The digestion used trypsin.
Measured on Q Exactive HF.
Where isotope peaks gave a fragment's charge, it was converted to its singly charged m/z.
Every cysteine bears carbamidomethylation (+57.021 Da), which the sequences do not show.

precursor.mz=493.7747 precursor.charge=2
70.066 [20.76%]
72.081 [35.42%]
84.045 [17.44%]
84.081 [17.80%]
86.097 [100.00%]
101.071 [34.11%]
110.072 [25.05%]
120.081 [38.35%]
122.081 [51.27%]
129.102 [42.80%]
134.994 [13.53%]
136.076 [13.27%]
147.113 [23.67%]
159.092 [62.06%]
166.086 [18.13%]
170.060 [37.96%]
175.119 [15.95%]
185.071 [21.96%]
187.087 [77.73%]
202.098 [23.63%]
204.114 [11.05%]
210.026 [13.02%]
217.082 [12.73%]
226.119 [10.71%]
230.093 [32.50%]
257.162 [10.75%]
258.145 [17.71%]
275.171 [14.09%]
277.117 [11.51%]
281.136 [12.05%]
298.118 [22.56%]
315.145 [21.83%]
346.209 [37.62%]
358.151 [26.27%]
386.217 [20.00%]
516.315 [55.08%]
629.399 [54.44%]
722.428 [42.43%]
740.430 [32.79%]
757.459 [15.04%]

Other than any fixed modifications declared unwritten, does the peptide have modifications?
Yes. Modification(s): carbamylation on the N-terminus.

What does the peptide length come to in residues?
Peptide length = 8 residues.

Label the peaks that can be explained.
y_1 +K: 147.113
y_2 +Q: 275.171
y_3 +A: 346.209
y_5 +GI: 516.315
y_6 +L: 629.399
y_7 +Q: 757.459
b_1 +[Carbamyl]-W: 230.093
b_2 +Q: 358.151
y_1-H2O: 129.102
y_2-H2O: 257.162
y_2-NH3: 258.145
y_7-NH3: 740.430
a_1: 202.098
immonium Q-NH3: 84.045
immonium K-NH3: 84.081
immonium L/I: 86.097
immonium Q: 101.071
immonium W: 159.092

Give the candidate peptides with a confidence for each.
1) [Carbamyl]-WQLGIAQK, strong

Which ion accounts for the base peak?
The ion immonium L/I gives the peak at m/z 86.097; it corresponds to the immonium ion of leucine or isoleucine.